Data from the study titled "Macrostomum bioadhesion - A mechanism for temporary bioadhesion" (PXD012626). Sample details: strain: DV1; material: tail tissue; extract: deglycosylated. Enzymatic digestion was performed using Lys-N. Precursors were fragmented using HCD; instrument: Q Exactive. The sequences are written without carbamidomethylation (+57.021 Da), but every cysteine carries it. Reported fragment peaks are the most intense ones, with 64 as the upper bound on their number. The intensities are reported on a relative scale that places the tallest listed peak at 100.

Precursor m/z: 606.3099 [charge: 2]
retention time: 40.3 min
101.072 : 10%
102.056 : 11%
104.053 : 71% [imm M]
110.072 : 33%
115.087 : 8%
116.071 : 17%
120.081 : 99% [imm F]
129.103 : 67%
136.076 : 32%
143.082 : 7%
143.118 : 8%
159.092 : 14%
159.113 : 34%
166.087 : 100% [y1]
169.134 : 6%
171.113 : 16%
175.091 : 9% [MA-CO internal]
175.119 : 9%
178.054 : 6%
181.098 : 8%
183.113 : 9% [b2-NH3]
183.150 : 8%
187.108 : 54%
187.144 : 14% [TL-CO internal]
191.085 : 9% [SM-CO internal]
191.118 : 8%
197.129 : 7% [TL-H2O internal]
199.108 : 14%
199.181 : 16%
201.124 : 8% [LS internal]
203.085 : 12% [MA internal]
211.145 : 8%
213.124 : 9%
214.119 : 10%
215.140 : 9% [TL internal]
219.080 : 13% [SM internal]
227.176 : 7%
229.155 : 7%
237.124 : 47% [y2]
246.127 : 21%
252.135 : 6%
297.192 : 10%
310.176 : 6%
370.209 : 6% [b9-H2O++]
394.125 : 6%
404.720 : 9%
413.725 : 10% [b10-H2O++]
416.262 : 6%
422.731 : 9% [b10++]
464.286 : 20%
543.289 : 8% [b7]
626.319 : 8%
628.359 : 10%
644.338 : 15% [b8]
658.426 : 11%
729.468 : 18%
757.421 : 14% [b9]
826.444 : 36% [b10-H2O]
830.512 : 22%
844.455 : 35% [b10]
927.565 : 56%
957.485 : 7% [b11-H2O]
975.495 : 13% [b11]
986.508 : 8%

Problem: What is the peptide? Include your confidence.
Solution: KAGAGSATLSMAF (very high)

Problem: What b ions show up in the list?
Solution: b7, b8, b9, b10 and b11.